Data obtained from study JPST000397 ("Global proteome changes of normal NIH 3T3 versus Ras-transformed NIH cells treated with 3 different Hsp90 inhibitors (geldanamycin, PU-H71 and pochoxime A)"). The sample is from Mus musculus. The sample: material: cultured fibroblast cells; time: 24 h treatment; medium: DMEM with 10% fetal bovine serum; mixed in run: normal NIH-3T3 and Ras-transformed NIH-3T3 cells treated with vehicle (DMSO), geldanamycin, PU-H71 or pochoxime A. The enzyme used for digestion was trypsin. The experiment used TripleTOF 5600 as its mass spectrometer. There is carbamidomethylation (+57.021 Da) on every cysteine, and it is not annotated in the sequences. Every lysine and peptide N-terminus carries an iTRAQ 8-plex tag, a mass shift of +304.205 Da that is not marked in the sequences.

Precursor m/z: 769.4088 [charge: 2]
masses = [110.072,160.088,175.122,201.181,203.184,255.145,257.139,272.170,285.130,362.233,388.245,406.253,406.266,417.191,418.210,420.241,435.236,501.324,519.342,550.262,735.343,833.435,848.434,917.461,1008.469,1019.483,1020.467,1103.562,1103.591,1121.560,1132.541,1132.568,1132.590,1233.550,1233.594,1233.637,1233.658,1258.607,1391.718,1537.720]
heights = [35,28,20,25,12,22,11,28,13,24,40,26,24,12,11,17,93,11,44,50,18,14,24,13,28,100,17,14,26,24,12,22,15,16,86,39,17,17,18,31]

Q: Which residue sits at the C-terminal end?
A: R = arginine.

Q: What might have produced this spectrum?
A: TLPSGLDDYPR
Confidence: high

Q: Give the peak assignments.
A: 175.122 y(1); 255.145 y(2)-NH3; 272.170 y(2); 406.266 b(1); 418.210 y(3)-NH3; 435.236 y(3); 519.342 b(2); 550.262 y(4); 1019.483 y(9); 1103.591 b(8); 1132.568 y(10)

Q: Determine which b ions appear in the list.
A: b1, b2 and b8.